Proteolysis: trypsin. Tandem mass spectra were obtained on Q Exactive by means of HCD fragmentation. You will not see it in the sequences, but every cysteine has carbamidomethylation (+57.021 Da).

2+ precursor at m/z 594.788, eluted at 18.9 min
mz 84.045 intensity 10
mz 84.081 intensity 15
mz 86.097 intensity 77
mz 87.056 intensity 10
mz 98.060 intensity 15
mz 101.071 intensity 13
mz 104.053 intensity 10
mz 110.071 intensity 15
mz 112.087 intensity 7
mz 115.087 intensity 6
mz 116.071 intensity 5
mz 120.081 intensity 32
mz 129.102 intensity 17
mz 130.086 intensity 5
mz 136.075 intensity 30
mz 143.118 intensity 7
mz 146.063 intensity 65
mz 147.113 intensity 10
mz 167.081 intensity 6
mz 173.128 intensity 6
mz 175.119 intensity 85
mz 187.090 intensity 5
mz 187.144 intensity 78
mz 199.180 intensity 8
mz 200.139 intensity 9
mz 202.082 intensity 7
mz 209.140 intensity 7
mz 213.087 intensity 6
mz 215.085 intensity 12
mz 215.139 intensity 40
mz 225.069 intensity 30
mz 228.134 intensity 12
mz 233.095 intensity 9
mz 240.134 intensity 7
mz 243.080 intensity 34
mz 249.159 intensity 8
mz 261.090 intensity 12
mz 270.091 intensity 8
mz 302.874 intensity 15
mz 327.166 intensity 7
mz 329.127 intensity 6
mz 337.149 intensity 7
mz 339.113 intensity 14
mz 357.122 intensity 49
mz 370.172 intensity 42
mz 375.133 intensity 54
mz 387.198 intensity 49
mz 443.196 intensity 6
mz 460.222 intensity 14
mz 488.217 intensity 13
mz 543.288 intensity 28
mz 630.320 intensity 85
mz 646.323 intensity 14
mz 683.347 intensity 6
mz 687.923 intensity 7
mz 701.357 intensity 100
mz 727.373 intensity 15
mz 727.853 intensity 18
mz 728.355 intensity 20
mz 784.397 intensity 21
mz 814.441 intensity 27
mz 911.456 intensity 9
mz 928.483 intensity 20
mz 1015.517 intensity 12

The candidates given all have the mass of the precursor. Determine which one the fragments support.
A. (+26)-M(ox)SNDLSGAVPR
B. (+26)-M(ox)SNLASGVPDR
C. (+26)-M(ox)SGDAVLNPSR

(+26)-M(ox)SNLASGVPDR, option B.

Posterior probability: 90%
Marked peaks: Imm-L/I at 86.097; Imm-N at 87.056; Imm-M at 104.053; Imm-R-NH3 at 112.087; a1 at 146.063; y1 at 175.119; internal NL-CO at 200.139; internal SN at 202.082; internal PD at 213.087; internal NL at 228.134; a2 at 233.095; b2-H2O at 243.080; b2 at 261.090; b3-H2O at 357.122; y3-NH3 at 370.172; b3 at 375.133; y3 at 387.198; a4 at 460.222; b4 at 488.217; y5 at 543.288; y6 at 630.320; y7-H2O at 683.347; y7 at 701.357; y8 at 814.441; y9-NH3 at 911.456; y9 at 928.483; y10 at 1015.517